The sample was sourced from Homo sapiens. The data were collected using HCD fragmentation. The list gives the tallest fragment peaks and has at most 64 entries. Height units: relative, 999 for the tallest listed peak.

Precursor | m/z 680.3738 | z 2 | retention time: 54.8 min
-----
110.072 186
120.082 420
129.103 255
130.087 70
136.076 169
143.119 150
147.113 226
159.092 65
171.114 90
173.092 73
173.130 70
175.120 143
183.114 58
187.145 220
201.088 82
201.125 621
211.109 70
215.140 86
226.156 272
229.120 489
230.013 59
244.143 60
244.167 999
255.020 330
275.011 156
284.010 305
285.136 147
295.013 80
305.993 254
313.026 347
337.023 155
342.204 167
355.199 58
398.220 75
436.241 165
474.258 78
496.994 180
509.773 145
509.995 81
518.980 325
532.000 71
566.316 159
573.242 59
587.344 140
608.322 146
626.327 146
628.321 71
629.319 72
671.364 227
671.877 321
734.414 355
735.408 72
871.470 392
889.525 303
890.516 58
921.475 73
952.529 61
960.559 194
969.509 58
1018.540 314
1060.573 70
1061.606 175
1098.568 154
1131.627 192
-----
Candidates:
* EVLFHFLTEPK - secure, 99%
Mods: none
Formula: C66H98N14O17
Theoretical neutral mass: 1358.7234 Da
Error: +7.1 ppm
Matched intensity: 59%
Bond coverage: 8 of 10
From protein: COMM domain-containing protein 7 (COMMD7, Q86VX2)
Measured neutral mass: 1358.733 Da
Order not fixed by the main ion series: E1-V2, T8-E9
Peaks accounted for:
-----
110.072 186 [imm. H]
120.082 420 [imm. F]
129.103 255 [y1-H2O]
130.087 70 [y1-NH3]
136.076 169 [?]
143.119 150 [?]
147.113 226 [y1]
159.092 65 [?]
171.114 90 [?]
173.092 73 [?]
173.130 70 [?]
175.120 143 [?]
183.114 58 [?]
187.145 220 [int LT-CO]
201.088 82 [?]
201.125 621 [a2]
211.109 70 [b2-H2O]
215.140 86 [int LT]
226.156 272 [y2-H2O]
229.120 489 [b2]
230.013 59 [?]
244.143 60 [?]
244.167 999 [y2]
255.020 330 [?]
275.011 156 [?]
284.010 305 [?]
285.136 147 [int FH]
295.013 80 [?]
305.993 254 [?]
313.026 347 [?]
337.023 155 [?]
342.204 167 [b3]
355.199 58 [y3-H2O]
398.220 75 [int LFH]
436.241 165 [y7++]
474.258 78 [y4]
496.994 180 [?]
509.773 145 [y8++]
509.995 81 [?]
518.980 325 [?]
532.000 71 [?]
566.316 159 [y9++]
573.242 59 [?]
587.344 140 [y5]
608.322 146 [b5-H2O]
626.327 146 [b5]
628.321 71 [?]
629.319 72 [?]
671.364 227 [prec-H2O++]
671.877 321 [?]
734.414 355 [y6]
735.408 72 [?]
871.470 392 [y7]
889.525 303 [?]
890.516 58 [?]
921.475 73 [?]
952.529 61 [?]
960.559 194 [?]
969.509 58 [?]
1018.540 314 [y8]
1060.573 70 [?]
1061.606 175 [?]
1098.568 154 [b9-H2O]
1131.627 192 [y9]
-----